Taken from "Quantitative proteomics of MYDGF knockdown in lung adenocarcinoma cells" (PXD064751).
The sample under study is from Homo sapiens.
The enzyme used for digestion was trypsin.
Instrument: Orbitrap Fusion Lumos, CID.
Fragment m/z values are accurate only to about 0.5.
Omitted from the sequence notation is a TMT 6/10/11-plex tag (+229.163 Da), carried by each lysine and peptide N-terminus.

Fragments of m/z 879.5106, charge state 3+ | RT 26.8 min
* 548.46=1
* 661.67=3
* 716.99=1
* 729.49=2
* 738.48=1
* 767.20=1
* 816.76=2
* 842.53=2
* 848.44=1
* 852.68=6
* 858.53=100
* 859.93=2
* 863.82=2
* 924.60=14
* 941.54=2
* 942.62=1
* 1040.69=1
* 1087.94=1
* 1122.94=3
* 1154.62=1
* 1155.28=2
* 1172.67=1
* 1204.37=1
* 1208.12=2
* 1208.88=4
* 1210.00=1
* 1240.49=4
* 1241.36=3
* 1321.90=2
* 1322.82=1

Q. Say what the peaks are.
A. 1321.90 -> y7, 661.67 -> y7(2+), 842.53 -> b6, 1040.69 -> b8, 924.60 -> b7-17, 1322.82 -> y7 13C

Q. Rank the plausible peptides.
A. VSQGQLVVM(ox)QPEKFQSK
Match confidence: secure